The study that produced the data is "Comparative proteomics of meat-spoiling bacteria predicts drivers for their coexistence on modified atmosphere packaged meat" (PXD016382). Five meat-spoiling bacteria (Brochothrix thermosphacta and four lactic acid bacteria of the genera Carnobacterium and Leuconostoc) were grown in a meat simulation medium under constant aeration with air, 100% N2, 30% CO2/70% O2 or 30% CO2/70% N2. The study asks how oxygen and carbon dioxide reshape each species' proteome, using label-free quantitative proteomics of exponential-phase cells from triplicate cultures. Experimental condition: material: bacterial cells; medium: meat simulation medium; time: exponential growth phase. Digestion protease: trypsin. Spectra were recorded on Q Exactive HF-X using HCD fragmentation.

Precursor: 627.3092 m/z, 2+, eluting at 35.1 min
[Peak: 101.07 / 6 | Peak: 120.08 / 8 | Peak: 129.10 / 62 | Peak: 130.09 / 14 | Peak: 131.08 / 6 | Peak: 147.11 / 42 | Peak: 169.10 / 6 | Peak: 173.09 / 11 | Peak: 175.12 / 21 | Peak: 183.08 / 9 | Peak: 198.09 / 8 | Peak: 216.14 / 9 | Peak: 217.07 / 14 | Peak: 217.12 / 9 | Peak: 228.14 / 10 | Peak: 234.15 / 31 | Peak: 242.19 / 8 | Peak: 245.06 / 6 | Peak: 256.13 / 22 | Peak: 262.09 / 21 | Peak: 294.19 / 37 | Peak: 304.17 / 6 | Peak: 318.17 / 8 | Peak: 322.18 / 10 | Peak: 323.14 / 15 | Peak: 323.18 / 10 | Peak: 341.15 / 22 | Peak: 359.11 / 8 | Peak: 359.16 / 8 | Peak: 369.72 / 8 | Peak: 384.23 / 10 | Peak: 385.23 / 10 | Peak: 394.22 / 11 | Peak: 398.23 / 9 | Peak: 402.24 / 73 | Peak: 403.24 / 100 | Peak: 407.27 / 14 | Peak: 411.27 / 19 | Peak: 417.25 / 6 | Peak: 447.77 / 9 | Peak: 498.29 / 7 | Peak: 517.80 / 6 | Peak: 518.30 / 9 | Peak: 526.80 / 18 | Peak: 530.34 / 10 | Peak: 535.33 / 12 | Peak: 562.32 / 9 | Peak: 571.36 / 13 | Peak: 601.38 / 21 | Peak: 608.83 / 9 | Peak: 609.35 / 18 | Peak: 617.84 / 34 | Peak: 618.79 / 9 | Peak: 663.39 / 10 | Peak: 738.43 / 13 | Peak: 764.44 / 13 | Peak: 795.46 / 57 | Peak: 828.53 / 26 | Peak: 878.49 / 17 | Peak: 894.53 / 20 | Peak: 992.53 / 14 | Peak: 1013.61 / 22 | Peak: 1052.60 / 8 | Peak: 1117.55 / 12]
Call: M(+15.99)NNNTQQLFK (secure, 99%)
Elemental formula: C52H84N16O18S | Matched intensity: 28% | Cleavages seen: 8 of 9 | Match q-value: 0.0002
Fragment annotation: 101.07 [immonium Q]; 120.08 [immonium F]; 129.10 [y1-H2O]; 130.09 [y1-NH3]; 147.11 [y1]; 198.09 [b2-CH4SO]; 245.06 [b2-NH3]; 262.09 [b2]; 294.19 [y2]; 359.11 [b3-NH3]; 407.27 [y3]; 518.30 [y4-NH3]; 535.33 [y4]; 618.79 [prec-NH3++]; 663.39 [y5]; 764.44 [y6]; 878.49 [y7]; 992.53 [y8]
Probably mixed in: EAGTVGHALLER, charge 2, m/z 626.85; its peaks: 175.12 [y1]; 304.17 [y2]; 359.16 [b4]; 417.25 [y3]; 530.34 [y4]; 601.38 [y5]; 738.43 [y6]; 795.46 [y7]; 894.53 [y8]; 1052.60 [y10]